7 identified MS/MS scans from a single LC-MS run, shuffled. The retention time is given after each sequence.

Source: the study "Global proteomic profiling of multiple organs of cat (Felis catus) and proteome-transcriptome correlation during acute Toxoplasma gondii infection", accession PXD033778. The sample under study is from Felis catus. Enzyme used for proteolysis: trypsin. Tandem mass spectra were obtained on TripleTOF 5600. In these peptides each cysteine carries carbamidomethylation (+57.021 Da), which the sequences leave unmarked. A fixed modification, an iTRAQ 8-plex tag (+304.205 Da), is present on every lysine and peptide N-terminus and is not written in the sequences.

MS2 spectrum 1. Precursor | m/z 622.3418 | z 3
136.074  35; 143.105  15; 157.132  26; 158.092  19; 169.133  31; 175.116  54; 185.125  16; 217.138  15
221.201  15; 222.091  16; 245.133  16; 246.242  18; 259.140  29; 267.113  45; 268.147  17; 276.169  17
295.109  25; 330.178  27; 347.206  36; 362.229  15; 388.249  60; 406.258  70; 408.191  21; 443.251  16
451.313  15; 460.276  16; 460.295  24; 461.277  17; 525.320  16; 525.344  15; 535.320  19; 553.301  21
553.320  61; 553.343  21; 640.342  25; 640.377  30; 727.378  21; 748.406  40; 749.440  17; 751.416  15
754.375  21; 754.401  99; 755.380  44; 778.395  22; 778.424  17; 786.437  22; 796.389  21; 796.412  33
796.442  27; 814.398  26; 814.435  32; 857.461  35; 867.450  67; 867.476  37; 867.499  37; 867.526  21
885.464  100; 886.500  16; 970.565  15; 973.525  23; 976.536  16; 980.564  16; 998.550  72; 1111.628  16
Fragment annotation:
y1 +R 175.116
y2 +T 276.169
y3 +A 347.206
y4 +L 460.295
y6 +MY 754.401
y7 +L 867.476
y8 +L 980.564
b1 +T 406.258
b2 +F 553.320
b4 +SS 727.378
b5 +S 814.435
b6 +A 885.464
b7 +L 998.550
b8 +L 1111.628
y1-NH3 158.092
y2-NH3 259.140
y3-NH3 330.178
b2-H2O 535.320
b5-H2O 796.412
b6-H2O 867.450
a2 525.344
a5 786.437
internal LM-CO 217.138
internal LM 245.133
internal MY 295.109
immonium Y 136.074
Leading candidate: TFSSSALLMYLATR
Probability: 0.99
Close rivals: none found
Recorded at 51.0 min

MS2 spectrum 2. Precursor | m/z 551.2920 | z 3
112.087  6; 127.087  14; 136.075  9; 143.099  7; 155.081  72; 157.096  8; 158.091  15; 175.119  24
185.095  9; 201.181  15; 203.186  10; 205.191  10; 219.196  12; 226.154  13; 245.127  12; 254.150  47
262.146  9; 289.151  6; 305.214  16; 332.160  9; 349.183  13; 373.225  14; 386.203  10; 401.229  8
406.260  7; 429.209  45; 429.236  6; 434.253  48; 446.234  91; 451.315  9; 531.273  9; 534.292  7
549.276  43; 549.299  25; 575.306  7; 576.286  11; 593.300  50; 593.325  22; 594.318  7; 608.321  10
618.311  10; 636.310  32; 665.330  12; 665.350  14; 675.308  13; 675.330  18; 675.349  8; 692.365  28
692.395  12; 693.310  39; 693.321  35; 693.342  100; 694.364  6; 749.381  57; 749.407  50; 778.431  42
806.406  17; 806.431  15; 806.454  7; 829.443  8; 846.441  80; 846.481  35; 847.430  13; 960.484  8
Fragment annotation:
y1 +R 175.119
y2 +S 262.146
y3 +S 349.183
y4 +P 446.234
y5 +F 593.300
y6 +V 692.365
y7 +G 749.381
y8 +P 846.441
b1 +E 434.253
b2 +D 549.276
b3 +S 636.310
b4 +G 693.342
b5 +L 806.431
b7 +PG 960.484
y1-NH3 158.091
y2-NH3 245.127
y3-NH3 332.160
y4-NH3 429.209
y5-NH3 576.286
y6-NH3 675.349
b2-H2O 531.273
b3-H2O 618.311
b4-H2O 675.330
a1 406.260
a3 608.321
internal PG-CO 127.087
internal PG 155.081
internal GV 157.096
internal PGV 254.150
immonium R-NH3 112.087
Leading candidate: EDSGLPGVFPSSR
Probability: 0.99
Close rivals: none found
Recorded at 30.3 min

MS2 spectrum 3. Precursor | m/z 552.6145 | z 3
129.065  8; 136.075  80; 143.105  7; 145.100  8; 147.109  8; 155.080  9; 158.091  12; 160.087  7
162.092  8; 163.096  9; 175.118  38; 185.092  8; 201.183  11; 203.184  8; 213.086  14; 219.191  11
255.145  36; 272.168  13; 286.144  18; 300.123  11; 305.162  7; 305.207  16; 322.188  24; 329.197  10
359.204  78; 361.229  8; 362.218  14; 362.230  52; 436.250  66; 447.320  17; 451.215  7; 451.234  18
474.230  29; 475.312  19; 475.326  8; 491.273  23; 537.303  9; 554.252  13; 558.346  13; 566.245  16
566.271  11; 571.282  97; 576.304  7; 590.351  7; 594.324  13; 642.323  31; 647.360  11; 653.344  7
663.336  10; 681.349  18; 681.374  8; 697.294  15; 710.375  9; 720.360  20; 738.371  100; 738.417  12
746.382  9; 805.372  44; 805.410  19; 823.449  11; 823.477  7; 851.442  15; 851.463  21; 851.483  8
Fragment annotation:
y1 +R 175.118
y2 +P 272.168
y3 +S 359.204
y4 +D 474.230
y5 +P 571.282
y5(2+) 286.144
y6 +A 642.323
y7 +Y 805.372
b1 +M 436.250
b2 +T 537.303
b3 +G 594.324
b4 +S 681.349
b5 +G 738.371
b6 +I 851.463
y1-NH3 158.091
y2-NH3 255.145
y5-NH3 554.252
b3-H2O 576.304
b4-H2O 663.336
b5-H2O 720.360
a5 710.375
internal SP 185.092
internal PD 213.086
immonium Y 136.075
Leading candidate: MTGSGIYAPDSPR
Probability: 0.99
Close rivals: none found
Recorded at 24.9 min

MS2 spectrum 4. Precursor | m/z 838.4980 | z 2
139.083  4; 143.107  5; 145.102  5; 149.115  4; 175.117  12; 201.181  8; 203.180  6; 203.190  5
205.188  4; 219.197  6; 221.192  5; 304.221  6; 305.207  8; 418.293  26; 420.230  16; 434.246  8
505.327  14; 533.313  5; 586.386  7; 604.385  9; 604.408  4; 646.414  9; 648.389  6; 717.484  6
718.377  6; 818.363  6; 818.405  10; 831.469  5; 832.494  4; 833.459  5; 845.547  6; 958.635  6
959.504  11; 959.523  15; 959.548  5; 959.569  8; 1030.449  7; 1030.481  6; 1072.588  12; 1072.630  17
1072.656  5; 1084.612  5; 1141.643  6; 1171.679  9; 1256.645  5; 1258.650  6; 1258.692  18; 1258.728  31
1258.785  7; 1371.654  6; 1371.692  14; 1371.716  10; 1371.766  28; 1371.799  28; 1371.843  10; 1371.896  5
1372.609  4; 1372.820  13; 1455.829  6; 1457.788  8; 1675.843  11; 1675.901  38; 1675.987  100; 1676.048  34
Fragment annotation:
y1 +R 175.117
y6 718.377
y7 +I 831.469
y9 +GA 959.523
y10 +L 1072.630
y11 +V 1171.679
y12 +S 1258.728
b1 +L 418.293
b2 +S 505.327
b3 +V 604.408
b4 +L 717.484
b6 +GA 845.547
b7 +I 958.635
b3-H2O 586.386
Leading candidate: LSVLGAITSVQQR
Probability: 0.99
Close rivals: none found
Recorded at 43.5 min

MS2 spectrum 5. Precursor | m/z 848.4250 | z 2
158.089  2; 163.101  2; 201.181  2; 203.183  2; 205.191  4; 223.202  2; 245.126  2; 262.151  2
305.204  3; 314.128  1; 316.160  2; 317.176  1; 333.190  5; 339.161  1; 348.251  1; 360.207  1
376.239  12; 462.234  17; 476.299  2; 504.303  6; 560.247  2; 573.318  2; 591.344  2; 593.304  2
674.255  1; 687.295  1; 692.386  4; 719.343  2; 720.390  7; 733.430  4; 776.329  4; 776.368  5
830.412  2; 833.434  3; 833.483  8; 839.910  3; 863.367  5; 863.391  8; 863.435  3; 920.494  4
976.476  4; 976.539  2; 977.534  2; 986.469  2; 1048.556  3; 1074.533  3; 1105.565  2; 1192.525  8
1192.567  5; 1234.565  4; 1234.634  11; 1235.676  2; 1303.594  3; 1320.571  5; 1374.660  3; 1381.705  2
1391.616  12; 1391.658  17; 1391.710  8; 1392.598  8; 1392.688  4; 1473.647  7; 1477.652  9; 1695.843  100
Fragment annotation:
y2 +SR 262.151
y3 +A 333.190
y4 +E 462.234
y7 +AAD 719.343
y8 +G 776.368
y9 +S 863.391
y10 +L 976.476
y12 +SE 1192.525
b2 +AQ 504.303
b3 +S 591.344
b4 +E 720.390
b5 +L 833.483
b6 +S 920.494
b7 +G 977.534
b8 +A 1048.556
b10 +AD 1234.634
y2-NH3 245.126
y3-NH3 316.160
y13-NH3 1303.594
a1 348.251
precursor-NH3(2+) 839.910
Leading candidate: AQSELSGAADEASR
Probability: 0.99
Close rivals: none found
Recorded at 20.7 min

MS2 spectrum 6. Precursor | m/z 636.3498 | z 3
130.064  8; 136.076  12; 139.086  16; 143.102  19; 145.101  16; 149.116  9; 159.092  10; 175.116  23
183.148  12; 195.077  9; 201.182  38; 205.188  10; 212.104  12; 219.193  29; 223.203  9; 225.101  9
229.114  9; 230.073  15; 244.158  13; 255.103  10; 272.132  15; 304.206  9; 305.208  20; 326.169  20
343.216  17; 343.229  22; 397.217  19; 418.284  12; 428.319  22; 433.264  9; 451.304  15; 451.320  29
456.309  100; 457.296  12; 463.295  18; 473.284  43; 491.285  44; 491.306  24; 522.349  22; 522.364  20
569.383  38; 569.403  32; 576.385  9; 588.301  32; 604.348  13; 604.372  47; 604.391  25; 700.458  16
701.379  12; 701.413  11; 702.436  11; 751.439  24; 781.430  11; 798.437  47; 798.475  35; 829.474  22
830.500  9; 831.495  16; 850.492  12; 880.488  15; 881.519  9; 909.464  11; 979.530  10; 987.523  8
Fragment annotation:
y1 +R 175.116
y4 +AIN 473.284
y5 +D 588.301
y6 +L 701.379
y7 +P 798.437
b1 +W 491.285
b2 +L 604.372
b3 +F 751.439
b4 +E 880.488
y2-NH3 272.132
y7-NH3 781.430
y8-NH3 909.464
a1 463.295
a2 576.385
internal PLD 326.169
immonium W 159.092
whole tag 305.208
Leading candidate: WLFETQPLDAINR
Probability: 0.99
Close rivals: none found
Recorded at 45.8 min

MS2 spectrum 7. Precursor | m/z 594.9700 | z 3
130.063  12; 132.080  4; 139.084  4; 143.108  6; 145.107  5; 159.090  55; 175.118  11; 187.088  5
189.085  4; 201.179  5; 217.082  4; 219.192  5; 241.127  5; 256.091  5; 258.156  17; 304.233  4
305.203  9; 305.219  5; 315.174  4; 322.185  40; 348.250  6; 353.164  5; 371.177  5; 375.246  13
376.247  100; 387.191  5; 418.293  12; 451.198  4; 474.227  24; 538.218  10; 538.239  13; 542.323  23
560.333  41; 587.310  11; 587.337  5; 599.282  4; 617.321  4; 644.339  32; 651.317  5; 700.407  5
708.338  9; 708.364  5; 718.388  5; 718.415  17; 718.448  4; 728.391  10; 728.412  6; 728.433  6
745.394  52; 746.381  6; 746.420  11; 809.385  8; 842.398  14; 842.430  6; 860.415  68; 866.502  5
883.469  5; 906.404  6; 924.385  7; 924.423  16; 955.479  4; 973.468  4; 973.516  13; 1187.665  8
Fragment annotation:
y1 +R 175.118
y3 +EM(+15.99) 451.198
y4 +S 538.239
y5 +L 651.317
y6 +G 708.338
y7 +T 809.385
y8 +D 924.423
b1 +A 376.247
b3 +PS 560.333
b4 +W 746.420
y2-CH4SO 258.156
y6-CH4SO 644.339
y8-CH4SO 860.415
y8-H2O 906.404
b3-H2O 542.323
b4-H2O 728.412
a1 348.250
internal IDTG 387.191
internal PSWID 599.282
immonium W 159.090
Leading candidate: APSWIDTGLSEM(+15.99)R
Probability: 0.99
Close rivals: none found
Recorded at 34.5 min